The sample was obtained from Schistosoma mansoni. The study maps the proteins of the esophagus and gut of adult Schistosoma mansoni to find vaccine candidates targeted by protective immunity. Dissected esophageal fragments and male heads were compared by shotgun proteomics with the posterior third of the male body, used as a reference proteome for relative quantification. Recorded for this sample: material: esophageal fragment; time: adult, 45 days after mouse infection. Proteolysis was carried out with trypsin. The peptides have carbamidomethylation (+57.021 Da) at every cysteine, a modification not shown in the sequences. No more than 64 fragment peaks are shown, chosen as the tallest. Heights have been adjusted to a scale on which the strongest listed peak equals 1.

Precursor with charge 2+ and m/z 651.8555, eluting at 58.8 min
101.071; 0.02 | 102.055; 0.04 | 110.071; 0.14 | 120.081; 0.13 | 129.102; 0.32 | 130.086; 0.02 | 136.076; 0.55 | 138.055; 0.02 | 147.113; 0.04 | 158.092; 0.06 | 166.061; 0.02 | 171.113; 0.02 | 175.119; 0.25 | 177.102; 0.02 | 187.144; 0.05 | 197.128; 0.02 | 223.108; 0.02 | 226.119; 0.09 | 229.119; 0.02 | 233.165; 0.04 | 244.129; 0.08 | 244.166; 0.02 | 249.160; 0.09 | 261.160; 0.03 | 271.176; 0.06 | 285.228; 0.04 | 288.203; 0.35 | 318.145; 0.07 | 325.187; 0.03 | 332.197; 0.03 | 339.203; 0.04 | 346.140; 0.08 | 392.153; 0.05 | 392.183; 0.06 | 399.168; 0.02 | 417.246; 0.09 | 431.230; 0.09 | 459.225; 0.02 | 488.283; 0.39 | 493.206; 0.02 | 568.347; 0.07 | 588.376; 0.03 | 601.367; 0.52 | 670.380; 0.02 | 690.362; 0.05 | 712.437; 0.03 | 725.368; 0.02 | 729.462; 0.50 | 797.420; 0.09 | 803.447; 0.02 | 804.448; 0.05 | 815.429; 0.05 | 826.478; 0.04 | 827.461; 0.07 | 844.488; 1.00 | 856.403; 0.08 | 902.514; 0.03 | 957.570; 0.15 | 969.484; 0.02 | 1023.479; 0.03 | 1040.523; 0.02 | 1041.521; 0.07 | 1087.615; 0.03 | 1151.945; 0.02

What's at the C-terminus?
Residue: arginine (R).

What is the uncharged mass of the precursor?
1301.696 Da, i.e. (m/z − 1.00728) × 2.

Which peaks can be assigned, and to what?
y1 +R	175.119
y2 +L	288.203
y3 +E	417.246
y4 +A	488.283
y5 +L	601.367
y6 +K	729.462
y7 +D	844.488
y8 +I	957.570
b3 +[Gln->pyro-Glu]-QAY	346.140
b4 +I	459.225
b7 +DKL	815.429
y1-17	158.092
y2-17	271.176
y6-17	712.437
y7-18	826.478
y7-17	827.461
b7-18	797.420
a3	318.145
a4	431.230
int ID	229.119
int DK	244.129
int YID	392.183
imm(Q)	101.071
imm(E)	102.055
imm(Y)	136.076

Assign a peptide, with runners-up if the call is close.
1) [Gln->pyro-Glu]-QAYIDKLAELR	0.99

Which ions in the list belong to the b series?
b3, b4 and b7.

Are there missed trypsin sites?
The number of missed sites is 1: after K6.